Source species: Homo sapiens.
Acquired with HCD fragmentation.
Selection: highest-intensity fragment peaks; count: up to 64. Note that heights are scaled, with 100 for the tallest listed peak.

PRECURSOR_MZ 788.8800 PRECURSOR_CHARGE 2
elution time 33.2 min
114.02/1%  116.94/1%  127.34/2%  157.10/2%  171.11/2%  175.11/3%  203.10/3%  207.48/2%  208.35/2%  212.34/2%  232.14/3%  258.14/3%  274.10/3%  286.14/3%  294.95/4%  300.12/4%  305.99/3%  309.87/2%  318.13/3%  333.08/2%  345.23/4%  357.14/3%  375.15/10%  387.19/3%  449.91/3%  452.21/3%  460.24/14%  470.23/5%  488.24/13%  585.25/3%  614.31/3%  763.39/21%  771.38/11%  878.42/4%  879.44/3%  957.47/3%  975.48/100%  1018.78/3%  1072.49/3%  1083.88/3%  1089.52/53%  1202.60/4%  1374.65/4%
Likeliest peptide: TTN[+0.9840]GINPDTSTEIGR
ID confidence: firm
PTMs: deamidation on N3 | Formula: C63H105N19O28 | Calculated mass: 1575.7376 Da | Error: +4.9 ppm | Matched intensity: 82% | Protein match: Trafficking protein particle complex subunit 9 (TRAPPC9, Q96Q05) | Location: 299-313
Fragment matches: 232.14 (y_2 +GR); 345.23 (y_3 +I); 763.39 (y_7); 878.42 (y_8 +D); 975.48 (y_9 +P); 1089.52 (y_10 +N); 1202.60 (y_11 +I); 1374.65 (y_13 +N[+0.9840]G); 203.10 (b_2 +TT); 318.13 (b_3 +N[+0.9840]); 375.15 (b_4 +G); 488.24 (b_5 +I); 957.47 (y_9-H2O); 1072.49 (y_10-NH3); 300.12 (b_3-H2O); 357.14 (b_4-H2O); 470.23 (b_5-H2O); 585.25 (b_6-NH3); 175.11 (a_2); 460.24 (a_5); 171.11 (internal-GI); 274.10 (internal-TN[+0.9840]G); 387.19 (internal-TN[+0.9840]GI)